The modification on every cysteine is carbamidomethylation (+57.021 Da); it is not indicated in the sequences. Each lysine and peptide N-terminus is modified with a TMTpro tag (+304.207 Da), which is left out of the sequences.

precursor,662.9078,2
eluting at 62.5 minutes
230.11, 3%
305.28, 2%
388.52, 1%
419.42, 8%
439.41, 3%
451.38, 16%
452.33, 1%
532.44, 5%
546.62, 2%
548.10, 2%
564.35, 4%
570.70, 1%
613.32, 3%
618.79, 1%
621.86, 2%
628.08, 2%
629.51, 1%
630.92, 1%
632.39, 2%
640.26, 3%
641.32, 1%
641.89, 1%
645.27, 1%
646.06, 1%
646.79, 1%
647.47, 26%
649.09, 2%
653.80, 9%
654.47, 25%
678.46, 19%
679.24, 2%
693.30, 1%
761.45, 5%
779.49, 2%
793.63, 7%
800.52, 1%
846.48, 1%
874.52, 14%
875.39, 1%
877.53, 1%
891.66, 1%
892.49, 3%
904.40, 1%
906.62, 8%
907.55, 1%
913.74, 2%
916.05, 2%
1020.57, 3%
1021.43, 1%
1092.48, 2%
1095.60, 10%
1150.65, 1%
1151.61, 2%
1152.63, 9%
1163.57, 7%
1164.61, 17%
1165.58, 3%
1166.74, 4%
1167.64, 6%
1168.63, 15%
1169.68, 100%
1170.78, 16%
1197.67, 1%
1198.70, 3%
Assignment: NLGDGLK
Confidence in the match: 65%
Alternatives: NLDGGLK (25%)
These differ by one swap of neighbours.
Fragment assignments (top candidate): b1 (419.42), y1 (451.38), y1 iso1 (452.33), b2 (532.44), y2 (564.35), precursor-H2O++ (653.80), b5 (761.45), y5 (793.63), b6 (874.52), b6 iso1 (875.39), y6 (906.62), y6 iso1 (907.55)

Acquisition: In terms of species, the sample is from Mus musculus. The proteins underwent trypsin digestion. Instrument: Orbitrap Eclipse; fragmentation: CID. Fragment masses are of low resolution, good to about 0.5 m/z.